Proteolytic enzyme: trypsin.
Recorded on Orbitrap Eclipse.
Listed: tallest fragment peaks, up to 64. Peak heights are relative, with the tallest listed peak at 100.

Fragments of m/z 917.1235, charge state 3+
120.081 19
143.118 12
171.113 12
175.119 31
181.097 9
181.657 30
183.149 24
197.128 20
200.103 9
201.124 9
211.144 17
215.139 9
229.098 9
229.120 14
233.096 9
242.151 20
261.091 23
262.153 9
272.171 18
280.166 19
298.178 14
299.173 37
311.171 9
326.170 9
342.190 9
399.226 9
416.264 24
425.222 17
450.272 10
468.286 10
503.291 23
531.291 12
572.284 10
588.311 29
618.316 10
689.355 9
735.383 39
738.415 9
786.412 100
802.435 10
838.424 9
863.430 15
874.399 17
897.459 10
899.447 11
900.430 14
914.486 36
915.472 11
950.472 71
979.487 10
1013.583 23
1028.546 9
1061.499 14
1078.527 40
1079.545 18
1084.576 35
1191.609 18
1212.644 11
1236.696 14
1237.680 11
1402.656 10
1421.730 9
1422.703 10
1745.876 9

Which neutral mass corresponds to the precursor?
The neutral mass is 2748.349 Da, from (m/z − 1.00728) × 3.

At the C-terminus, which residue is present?
That is arginine (R).

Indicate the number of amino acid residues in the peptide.
Residue count: 25.

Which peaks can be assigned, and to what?
175.12 y1
416.26 y3
531.29 y4
588.31 y5
735.38 y6
863.43 y7
950.47 y8
1078.53 y9
1191.61 y10
261.09 b2
874.40 b9
1061.50 y9-NH3
1745.88 y15-NH3
233.10 a2
242.15 internal AGI
326.17 internal DLP
399.23 internal IAVD
120.08 F immonium

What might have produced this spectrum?
MESAGIAVDLPMLTELQSQFGDQIR
Confidence: 99%
Looks chimeric with: VAQIFGVQAVPTVVALAAGQPISSFQGLQPADQLSR (4+), giving b2 171.11, y2 262.15, b3 299.17, y4 503.29, y6 689.36, y7 786.41, b10 1013.58, y10 1084.58